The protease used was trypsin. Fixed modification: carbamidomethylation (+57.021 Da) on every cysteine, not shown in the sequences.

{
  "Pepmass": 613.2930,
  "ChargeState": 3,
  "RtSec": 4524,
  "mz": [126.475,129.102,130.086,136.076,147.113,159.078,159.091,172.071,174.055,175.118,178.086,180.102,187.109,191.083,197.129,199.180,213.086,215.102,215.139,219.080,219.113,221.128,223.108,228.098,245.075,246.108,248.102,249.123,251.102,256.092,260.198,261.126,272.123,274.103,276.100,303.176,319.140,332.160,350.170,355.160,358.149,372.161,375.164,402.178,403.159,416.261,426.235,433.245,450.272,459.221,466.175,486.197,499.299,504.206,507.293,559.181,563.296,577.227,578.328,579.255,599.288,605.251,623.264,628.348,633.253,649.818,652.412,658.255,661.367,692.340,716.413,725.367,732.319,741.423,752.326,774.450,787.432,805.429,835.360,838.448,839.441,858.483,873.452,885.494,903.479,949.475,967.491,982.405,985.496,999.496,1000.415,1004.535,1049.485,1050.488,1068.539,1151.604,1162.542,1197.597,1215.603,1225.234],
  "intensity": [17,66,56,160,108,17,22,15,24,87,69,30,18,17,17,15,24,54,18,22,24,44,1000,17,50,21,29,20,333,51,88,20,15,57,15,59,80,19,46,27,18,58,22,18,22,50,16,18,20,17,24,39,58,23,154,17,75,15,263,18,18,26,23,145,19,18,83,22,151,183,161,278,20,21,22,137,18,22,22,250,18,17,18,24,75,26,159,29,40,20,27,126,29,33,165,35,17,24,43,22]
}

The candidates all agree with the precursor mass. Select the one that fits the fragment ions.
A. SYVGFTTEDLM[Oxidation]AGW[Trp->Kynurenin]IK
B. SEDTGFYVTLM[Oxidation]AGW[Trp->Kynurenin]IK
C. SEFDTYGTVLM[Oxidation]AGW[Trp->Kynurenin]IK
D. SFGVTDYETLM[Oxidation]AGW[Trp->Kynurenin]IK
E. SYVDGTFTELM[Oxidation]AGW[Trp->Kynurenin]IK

E; SYVDGTFTELM[Oxidation]AGW[Trp->Kynurenin]IK.

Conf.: 0.90
Peak labels: y1 at 147.11 | y2 at 260.20 | y3 at 450.27 | y4 at 507.29 | y5 at 578.33 | y6 at 725.37 | y7 at 838.45 | y8 at 967.49 | y9 at 1068.54 | y10 at 1215.60 | b2 at 251.10 | b3 at 350.17 | b6 at 623.26 | b9 at 1000.42 | y1-H2O at 129.10 | y1-NH3 at 130.09 | y3-NH3 at 433.25 | y6-CH4SO at 661.37 | y7-CH4SO at 774.45 | y8-H2O at 949.48 | y9-CH4SO at 1004.54 | y10-CH4SO at 1151.60 | y10-H2O at 1197.60 | y11-H2O++ at 649.82 | b3-H2O at 332.16 | b5-H2O at 504.21 | b6-H2O at 605.25 | b7-H2O at 752.33 | b9-H2O at 982.41 | a2 at 223.11 | int GT at 159.08 | int VD-CO at 187.11 | int M[Oxidation]A-CO at 191.08 | int VD at 215.10 | int M[Oxidation]A at 219.08 | int TF-CO at 221.13 | int GW[Trp->Kynurenin] at 248.10 | int TF at 249.12 | int DGT-H2O at 256.09 | int LM[Oxidation] at 261.13 | int VDG at 272.12 | int DGT at 274.10 | int M[Oxidation]AG at 276.10 | int AGW[Trp->Kynurenin] at 319.14 | int M[Oxidation]AGW[Trp->Kynurenin] at 466.18 | Y immonium at 136.08 | W immonium at 159.09